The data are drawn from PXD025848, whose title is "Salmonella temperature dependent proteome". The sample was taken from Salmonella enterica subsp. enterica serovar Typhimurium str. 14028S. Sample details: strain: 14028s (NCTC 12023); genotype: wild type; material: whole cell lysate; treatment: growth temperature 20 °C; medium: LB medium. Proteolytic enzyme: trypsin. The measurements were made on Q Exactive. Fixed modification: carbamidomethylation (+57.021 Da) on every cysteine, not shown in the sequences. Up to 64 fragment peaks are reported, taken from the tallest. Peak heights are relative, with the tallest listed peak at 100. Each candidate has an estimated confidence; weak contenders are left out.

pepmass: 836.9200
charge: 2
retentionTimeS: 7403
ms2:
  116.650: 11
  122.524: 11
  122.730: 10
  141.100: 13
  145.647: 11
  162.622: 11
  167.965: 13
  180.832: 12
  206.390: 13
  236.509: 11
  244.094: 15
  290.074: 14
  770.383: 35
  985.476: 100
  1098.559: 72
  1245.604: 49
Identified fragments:
| m/z | ion |
|---|---|
| 770.38 | y6 |
| 985.48 | y8 |
| 1098.56 | y9 |
| 1245.60 | y10 |
| 244.09 | int. DQ |
Possible identities:
1) IADQFLSQFTEAFR | probable
Modifications: none; Monoisotopic mass: 1671.8257 Da; Matched intensity: 67%; Bond coverage: 4 of 13; Residues whose order the peaks leave open: I1-Q4, S7-Q8, F9-R14